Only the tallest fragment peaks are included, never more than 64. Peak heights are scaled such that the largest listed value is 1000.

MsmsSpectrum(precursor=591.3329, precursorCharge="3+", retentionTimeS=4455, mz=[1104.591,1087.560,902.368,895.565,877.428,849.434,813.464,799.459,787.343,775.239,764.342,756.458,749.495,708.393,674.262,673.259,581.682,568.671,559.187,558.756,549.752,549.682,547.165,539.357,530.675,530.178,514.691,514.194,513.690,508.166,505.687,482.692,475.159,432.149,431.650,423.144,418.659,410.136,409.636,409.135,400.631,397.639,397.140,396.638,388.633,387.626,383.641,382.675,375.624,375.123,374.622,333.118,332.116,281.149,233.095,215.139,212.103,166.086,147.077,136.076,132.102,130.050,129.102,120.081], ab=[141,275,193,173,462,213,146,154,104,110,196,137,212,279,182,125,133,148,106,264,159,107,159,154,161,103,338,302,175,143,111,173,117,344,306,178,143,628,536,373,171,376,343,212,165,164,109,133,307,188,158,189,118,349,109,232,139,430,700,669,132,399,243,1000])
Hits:
1. MESRIM(ox)IPLKISPLQ, probability 85%
Mods: oxidation on M6
Elemental formula: C78H138N20O22S2
Calculated monoisotopic mass: 1770.9736 Da
Explained intensity: 21%
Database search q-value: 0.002
Species: Homo sapiens
What each peak is: y1-NH3 at 130.050; y1 at 147.077; a2 at 233.095; b6^2 at 382.675; b12^2 at 708.393; y13^2 at 756.458; b6 at 764.342; b14^2 at 813.464; a7 at 849.434; b7 at 877.428; y8 at 895.565; b9 at 1087.560

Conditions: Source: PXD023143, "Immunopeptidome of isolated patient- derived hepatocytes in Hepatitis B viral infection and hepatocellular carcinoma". Species sampled: Homo sapiens. The peptides under study were measured in the absence of a protease digestion step. Instrument and fragmentation method: Orbitrap Fusion Lumos, HCD.